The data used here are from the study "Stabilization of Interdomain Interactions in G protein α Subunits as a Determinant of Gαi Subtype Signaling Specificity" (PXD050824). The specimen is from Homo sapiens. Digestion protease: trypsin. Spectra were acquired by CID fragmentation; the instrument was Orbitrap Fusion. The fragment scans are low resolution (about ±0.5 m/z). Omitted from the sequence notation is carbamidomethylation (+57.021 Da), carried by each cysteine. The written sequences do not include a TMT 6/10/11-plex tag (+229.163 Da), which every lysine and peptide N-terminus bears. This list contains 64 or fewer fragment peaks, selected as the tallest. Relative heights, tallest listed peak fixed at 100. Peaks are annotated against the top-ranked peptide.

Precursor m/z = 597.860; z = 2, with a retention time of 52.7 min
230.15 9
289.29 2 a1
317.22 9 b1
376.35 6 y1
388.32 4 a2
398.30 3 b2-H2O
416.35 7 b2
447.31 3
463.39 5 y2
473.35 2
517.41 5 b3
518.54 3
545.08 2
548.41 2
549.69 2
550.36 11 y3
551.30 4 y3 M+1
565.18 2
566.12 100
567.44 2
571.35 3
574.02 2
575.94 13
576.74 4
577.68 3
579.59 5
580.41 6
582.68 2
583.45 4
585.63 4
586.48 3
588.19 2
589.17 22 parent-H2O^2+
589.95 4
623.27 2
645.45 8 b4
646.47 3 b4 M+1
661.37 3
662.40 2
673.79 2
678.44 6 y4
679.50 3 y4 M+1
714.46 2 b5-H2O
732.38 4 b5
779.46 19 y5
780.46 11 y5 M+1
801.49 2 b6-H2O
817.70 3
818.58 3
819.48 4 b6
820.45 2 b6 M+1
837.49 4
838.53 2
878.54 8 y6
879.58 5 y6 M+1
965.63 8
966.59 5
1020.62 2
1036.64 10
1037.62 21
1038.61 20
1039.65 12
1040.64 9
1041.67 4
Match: SVTQSSK
Confidence: 99%
Elemental formula: C45[13C]8H93N11[15N]2O17; Share of listed intensity explained: 34%; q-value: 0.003; Source protein: Sterile alpha motif domain-containing protein 9 (SAMD9, Q5K651); Location: 623-629; Order not fixed by the main ion series: none